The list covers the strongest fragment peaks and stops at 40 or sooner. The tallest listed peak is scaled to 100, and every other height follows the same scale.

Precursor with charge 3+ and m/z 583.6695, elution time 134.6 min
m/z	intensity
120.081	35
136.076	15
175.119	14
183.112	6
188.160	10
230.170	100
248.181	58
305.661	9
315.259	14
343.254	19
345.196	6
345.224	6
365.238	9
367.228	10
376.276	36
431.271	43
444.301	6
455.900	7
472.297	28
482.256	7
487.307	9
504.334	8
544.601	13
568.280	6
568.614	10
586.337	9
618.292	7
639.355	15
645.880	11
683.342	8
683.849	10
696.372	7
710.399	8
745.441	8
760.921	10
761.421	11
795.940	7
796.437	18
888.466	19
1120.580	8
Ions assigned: 230.170 -> tag ion, 431.271 -> y5^2, 376.276 -> y1, 120.081 -> imm(F), 472.297 -> b2, 888.466 -> b6, 343.254 -> b1, 639.355 -> y9^2, 315.259 -> a1, 745.441 -> y4-17, 444.301 -> a2
Peptide: [TMT6plex]-LEPFGDVTERK[TMT6plex] [0.90]
Mods: a TMT 6/10/11-plex tag on the N-terminus and a TMT 6/10/11-plex tag on K11
Chemical formula: C73[13C]8H131N17[15N]2O23
Calculated mass: 1747.9874 Da
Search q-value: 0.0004
Order taken from the database: P3-D6, V7-R10

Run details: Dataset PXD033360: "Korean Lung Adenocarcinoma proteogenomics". The sample was sourced from Homo sapiens. Sample details: material: lung tissue; clinical group: never-smoker lung adenocarcinoma without EGFR or ALK alteration; extract: tryptic peptides, high-pH reversed-phase fraction, global proteome; fraction: 20. The digest was prepared with trypsin. The instrument in this experiment was Q Exactive; ions were fragmented by HCD.